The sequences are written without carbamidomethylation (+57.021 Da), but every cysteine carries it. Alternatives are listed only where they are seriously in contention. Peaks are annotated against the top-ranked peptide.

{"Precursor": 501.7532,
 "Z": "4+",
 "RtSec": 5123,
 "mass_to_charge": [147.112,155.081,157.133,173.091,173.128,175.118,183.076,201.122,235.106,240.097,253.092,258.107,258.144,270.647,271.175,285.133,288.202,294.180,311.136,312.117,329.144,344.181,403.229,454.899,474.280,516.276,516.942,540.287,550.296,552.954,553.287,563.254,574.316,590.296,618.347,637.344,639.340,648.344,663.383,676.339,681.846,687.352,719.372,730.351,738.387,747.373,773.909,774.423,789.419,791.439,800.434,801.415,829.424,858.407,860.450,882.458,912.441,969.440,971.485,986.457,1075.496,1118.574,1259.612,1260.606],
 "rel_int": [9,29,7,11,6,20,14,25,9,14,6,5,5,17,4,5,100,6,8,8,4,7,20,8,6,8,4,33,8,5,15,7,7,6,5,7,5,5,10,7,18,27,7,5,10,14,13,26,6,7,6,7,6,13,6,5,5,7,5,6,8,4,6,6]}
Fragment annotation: 173.091 = a2, 175.118 = y1, 183.076 = b2-H2O, 240.097 = int. EQ-H2O, 253.092 = int. HD, 258.107 = int. EQ, 270.647 = y4^2, 271.175 = y2-NH3, 285.133 = int. FH, 288.202 = y2, 311.136 = int. AEQ-H2O, 312.117 = b3-H2O, 329.144 = int. AEQ, 344.181 = y5^2, 403.229 = y3, 454.899 = y10^3, 516.276 = y12^3, 540.287 = y4, 563.254 = int. YRDQ, 681.846 = y10^2, 687.352 = y5, 738.387 = y11^2, 773.909 = y12^2, 800.434 = y6, 829.424 = y13-NH3^2
Top candidate: EAEQALYRDQLFHDLR
Conf.: almost certain
Mods: none; Formula: C88H134N26O28; Calculated mass: 2002.9861 Da; Error: -1.2 ppm; Intensity explained: 54%; Backbone bonds with an ion: 9 of 15; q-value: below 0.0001; Neutral mass: 2002.984 Da

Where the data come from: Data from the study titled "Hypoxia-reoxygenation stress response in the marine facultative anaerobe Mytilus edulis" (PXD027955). Taxonomy: Mytilus edulis. The sample: material: digestive gland mitochondria; extract: phosphoprotein enrichment; treatment: normoxic control. Proteolysis: trypsin. The instrument in this experiment was Q Exactive.